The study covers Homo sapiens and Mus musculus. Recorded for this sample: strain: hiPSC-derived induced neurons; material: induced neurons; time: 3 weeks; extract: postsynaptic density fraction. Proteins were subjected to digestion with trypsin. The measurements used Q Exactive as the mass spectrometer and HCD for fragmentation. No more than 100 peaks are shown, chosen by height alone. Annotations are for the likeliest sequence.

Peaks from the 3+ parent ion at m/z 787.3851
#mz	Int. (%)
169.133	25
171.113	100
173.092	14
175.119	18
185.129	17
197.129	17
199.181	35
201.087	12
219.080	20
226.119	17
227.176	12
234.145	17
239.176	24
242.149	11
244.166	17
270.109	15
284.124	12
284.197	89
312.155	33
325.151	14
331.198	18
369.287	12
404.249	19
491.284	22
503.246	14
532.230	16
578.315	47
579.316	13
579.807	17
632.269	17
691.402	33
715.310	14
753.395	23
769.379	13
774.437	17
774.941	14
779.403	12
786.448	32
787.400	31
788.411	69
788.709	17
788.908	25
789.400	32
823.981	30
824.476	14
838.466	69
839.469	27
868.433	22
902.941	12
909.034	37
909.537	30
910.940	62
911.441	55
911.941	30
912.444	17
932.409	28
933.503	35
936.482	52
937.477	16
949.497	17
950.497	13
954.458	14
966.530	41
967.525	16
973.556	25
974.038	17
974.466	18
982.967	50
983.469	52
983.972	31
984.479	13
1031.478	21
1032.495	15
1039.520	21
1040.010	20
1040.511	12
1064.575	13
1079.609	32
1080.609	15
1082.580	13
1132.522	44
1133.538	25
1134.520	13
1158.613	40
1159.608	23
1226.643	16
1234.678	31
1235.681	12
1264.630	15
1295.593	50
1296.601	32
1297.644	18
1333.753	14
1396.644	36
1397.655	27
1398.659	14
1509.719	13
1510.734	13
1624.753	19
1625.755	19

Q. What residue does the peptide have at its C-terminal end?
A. That is lysine (K).

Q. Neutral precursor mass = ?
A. 2359.133 Da, where the mass equals 3 times (m/z − 1.00728).

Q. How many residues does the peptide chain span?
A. The peptide has 22 residues.

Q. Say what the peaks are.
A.
171.113	b2
234.145	y2
404.249	y4
491.284	y5
578.315	y6
579.316	y6 isotope
632.269	b6
691.402	y7
715.310	b7-H2O
838.466	y8
839.469	y8 isotope
932.409	b9
949.497	y9-NH3
950.497	y9-NH3 isotope
966.530	y9
967.525	y9 isotope
1079.609	y10
1080.609	y10 isotope
1226.643	y11

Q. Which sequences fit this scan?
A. VAM(ox)QDATAQMAM(ox)LQFISSGLSK (0.99)
Probable co-eluting peptide: VALIGSPVDLTYTYDHLGDSPK/3 at m/z 787.74, with y2 244.166, b3 284.197, y3 331.198, y5 503.246, y9 1031.478, y10 1132.522, y11 1295.593, y12 1396.644, y13 1509.719, y14 1624.753